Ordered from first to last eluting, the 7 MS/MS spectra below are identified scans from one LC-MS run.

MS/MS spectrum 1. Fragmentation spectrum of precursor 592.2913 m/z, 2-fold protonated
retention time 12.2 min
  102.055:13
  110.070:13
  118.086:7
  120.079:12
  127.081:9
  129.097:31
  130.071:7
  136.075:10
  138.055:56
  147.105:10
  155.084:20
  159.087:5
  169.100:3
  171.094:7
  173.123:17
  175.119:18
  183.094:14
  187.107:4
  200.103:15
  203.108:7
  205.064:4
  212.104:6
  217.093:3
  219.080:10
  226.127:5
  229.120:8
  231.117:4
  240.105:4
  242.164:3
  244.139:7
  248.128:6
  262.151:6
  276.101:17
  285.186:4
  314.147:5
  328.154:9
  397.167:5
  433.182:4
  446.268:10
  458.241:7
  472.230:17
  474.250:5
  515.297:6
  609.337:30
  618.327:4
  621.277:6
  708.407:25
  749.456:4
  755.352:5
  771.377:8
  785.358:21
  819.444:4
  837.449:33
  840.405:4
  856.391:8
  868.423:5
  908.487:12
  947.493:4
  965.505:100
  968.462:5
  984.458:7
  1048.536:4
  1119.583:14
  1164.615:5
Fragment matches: 175.119 is y1, 262.151 is y2, 446.268 is y4, 609.337 is y5, 708.407 is y6, 837.449 is y7, 908.487 is y8, 965.505 is y9, 219.080 is b2, 276.101 is b3, 244.139 is y2-18, 819.444 is y7-18, 947.493 is y9-18, 474.250 is y9-18^2+, 212.104 is b3-64, 102.055 is imm. E, 136.075 is imm. Y
Matches:
1. AM[Oxidation]GAEVYAISR (prob. 99%)
Explained intensity: 42%
Precursor neutral mass: 1182.568 Da

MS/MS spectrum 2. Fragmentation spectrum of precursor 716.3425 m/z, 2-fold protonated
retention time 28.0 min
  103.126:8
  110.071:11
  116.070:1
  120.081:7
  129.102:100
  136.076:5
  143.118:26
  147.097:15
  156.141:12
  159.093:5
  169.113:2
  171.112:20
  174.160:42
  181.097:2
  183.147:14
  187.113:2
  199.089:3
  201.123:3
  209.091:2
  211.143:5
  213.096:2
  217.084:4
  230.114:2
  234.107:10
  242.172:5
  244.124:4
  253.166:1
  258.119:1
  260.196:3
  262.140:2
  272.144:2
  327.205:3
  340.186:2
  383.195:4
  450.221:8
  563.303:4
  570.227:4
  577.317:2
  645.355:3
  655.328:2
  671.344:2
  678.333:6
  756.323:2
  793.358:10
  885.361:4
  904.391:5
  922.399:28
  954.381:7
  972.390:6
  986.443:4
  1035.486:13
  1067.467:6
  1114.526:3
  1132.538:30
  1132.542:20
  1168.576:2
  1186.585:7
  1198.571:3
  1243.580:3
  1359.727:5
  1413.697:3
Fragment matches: 262.140 is y2, 450.221 is y4, 563.303 is y5, 678.333 is y6, 793.358 is y7, 922.399 is y8, 1035.486 is y9, 1132.538 is y10, 171.112 is b2, 129.102 is y1-18, 904.391 is y8-18, 1114.526 is y10-18, 1243.580 is y11-18, 143.118 is a2, 340.186 is internal LEP
Matches:
1. GLEPIEDDISTDK (prob. 90%)
Explained intensity: 50%
Precursor neutral mass: 1430.670 Da

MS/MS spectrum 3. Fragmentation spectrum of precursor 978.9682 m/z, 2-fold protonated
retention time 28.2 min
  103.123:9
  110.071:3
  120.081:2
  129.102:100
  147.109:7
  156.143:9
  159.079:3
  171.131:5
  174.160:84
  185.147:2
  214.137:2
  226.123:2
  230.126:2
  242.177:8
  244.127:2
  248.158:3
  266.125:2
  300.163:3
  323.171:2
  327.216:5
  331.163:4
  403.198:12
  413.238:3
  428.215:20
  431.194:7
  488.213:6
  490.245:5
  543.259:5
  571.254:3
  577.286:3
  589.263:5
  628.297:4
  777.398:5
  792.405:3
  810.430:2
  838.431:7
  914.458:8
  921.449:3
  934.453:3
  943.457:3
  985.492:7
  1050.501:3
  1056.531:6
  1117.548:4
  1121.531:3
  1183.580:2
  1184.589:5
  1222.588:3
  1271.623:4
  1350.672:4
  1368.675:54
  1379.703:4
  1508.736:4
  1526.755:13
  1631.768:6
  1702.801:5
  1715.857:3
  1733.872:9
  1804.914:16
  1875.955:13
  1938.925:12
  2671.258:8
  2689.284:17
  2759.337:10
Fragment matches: 248.158 is y2, 577.286 is y5, 777.398 is y7, 914.458 is y8, 985.492 is y9, 1056.531 is y10, 1184.589 is y12, 1271.623 is y13, 1368.675 is y14, 1526.755 is y16, 431.194 is b4, 488.213 is b5, 589.263 is b6, 129.102 is y1-18, 1350.672 is y14-18, 1508.736 is y16-18, 571.254 is b6-18, 403.198 is a4, 110.071 is imm. H
Matches:
1. [Gln->pyro-Glu]-QYGVGTPSGAAAHTVEEATK (prob. 99%)
Explained intensity: 43%
Precursor neutral mass: 1955.922 Da

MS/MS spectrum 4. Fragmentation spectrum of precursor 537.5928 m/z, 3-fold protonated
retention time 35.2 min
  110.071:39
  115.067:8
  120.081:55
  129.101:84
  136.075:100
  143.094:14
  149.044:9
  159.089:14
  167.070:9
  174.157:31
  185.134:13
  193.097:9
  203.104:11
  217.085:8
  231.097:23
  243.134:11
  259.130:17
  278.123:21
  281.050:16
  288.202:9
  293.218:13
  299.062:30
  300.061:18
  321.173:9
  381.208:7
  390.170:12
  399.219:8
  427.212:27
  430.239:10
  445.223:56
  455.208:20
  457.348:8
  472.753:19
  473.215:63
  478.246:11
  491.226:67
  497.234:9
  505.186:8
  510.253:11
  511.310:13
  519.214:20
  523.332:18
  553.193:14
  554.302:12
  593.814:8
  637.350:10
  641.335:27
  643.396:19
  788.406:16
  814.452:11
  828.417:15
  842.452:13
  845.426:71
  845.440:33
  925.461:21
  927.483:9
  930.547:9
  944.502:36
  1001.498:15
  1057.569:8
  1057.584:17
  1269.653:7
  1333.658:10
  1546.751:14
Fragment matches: 288.202 is y2, 554.302 is y4, 641.335 is y5, 321.173 is y5^2+, 788.406 is y6, 845.426 is y7, 944.502 is y8, 472.753 is y8^2+, 1057.584 is y9, 593.814 is y10^2+, 1333.658 is y11, 445.223 is y11^3+, 927.483 is y8-17, 1269.653 is y11-64, 390.170 is internal M[Oxidation]EL, 110.071 is imm. H, 120.081 is imm. F, 136.075 is imm. Y
Matches:
1. GGYM[Oxidation]ELVGFSHEIR (prob. 99%)
Explained intensity: 38%
Precursor neutral mass: 1609.757 Da

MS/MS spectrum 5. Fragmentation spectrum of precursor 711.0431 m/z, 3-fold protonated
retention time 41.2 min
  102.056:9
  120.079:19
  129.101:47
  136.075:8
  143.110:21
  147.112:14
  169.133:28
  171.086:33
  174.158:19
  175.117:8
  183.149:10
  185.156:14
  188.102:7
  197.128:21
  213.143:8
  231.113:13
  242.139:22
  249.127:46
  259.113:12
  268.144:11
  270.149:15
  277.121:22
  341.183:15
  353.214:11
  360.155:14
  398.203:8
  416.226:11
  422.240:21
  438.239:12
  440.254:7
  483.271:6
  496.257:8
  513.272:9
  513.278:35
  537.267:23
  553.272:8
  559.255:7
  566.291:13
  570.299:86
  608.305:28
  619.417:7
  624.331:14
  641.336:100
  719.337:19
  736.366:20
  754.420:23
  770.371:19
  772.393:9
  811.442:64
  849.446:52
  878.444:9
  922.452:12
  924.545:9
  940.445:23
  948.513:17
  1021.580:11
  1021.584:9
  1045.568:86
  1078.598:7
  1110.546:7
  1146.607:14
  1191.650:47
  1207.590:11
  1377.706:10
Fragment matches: 175.117 is y1, 1191.650 is y10, 1377.706 is y12, 341.183 is b3, 440.254 is b4, 754.420 is b7, 811.442 is b8, 1045.568 is y9-18, 422.240 is b4-18, 922.452 is b9-18, 102.056 is imm. E
Matches:
1. KPDVSVQGEQVIVHPVDER (prob. 85%)
2. another sequence or form (prob. 15%)
Explained intensity: 23%
Precursor neutral mass: 2130.107 Da

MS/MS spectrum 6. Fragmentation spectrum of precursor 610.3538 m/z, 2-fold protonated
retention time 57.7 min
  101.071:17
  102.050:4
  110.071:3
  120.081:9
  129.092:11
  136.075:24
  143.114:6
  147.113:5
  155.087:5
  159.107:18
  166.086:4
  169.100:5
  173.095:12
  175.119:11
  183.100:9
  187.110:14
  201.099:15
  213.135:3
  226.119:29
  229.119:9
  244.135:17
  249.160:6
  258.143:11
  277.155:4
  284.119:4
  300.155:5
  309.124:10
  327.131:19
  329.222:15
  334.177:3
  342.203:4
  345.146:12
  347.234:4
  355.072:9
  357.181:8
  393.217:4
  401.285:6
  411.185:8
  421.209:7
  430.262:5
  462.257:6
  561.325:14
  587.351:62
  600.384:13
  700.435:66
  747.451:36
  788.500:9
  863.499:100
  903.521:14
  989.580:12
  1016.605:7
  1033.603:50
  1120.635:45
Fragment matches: 175.119 is y1, 401.285 is y3, 587.351 is y5, 700.435 is y6, 863.499 is y7, 1033.603 is y9, 1120.635 is y10, 187.110 is b2, 169.100 is b2-18, 226.119 is b3-18, 249.160 is internal LY-28, 258.143 is internal SGL, 277.155 is internal LY, 300.155 is internal LGE, 334.177 is internal GLY, 421.209 is internal SGLY, 136.075 is imm. Y
Matches:
1. VSGLYLGELLR (prob. 99%)
Explained intensity: 55%
Precursor neutral mass: 1218.693 Da

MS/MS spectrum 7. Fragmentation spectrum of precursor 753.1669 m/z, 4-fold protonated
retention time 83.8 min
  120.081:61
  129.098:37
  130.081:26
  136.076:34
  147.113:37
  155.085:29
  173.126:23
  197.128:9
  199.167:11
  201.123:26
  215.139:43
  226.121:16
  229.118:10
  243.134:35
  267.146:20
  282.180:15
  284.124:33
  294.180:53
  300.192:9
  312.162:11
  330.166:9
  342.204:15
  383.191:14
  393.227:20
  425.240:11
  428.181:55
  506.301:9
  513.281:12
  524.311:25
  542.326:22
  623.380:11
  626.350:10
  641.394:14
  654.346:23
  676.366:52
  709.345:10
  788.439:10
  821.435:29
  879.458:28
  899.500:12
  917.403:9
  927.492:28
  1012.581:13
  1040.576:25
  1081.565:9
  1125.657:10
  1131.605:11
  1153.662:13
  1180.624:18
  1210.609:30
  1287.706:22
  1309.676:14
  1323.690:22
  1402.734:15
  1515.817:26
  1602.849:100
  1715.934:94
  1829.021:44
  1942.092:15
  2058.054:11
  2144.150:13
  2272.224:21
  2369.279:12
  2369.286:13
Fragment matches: 147.113 is y1, 294.180 is y2, 197.128 is y3^2+, 676.366 is y6, 1131.605 is y11, 1287.706 is y12, 1402.734 is y13, 1515.817 is y14, 1602.849 is y15, 1715.934 is y16, 1829.021 is y17, 1942.092 is y18, 2144.150 is y20, 2272.224 is y22, 2369.279 is y23, 243.134 is b2, 342.204 is b3, 542.326 is b5, 641.394 is b6, 524.311 is b5-18, 623.380 is b6-18, 215.139 is a2, 201.123 is internal SL, 226.121 is internal PGA, 229.118 is internal DL, 282.180 is internal LVS-18, 284.124 is internal PGE, 300.192 is internal LVS, 383.191 is internal PGEV, 428.181 is internal PGASD, 120.081 is imm. F
Matches:
1. ELVSLVPGASDLLISLDRPTGSLPGEVFK (prob. 98%)
Explained intensity: 61%
Precursor neutral mass: 3008.638 Da

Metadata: For digestion, trypsin was used.